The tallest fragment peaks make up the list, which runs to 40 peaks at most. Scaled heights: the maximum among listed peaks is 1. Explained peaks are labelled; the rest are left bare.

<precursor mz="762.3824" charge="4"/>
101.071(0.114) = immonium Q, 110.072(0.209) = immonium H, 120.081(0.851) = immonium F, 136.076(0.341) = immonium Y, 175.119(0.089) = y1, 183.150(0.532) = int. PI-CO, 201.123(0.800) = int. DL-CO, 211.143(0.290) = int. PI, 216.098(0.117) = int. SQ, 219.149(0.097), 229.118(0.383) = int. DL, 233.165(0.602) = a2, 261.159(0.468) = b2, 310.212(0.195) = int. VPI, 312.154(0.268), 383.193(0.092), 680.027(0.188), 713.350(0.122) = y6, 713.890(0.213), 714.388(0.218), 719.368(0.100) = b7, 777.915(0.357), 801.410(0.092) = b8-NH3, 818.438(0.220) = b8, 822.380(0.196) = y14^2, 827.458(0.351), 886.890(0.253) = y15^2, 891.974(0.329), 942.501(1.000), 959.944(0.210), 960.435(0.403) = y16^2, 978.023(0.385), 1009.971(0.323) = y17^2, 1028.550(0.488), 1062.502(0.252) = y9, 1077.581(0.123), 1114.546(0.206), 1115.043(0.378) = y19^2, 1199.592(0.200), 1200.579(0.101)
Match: IFVGSSQVPIVFEN[Deamidated]TDLHSYVVMNHGR, moderate, 80% or another sequence or form, very low, 20%
Measured neutral mass: 3045.500 Da

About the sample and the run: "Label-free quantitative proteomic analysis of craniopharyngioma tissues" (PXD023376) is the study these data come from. Sample organism: Homo sapiens. The sample: material: tumor tissue; clinical group: adamantinomatous craniopharyngioma. Cleavage enzyme: trypsin. Fragmentation by HCD; spectra measured on Q Exactive Plus.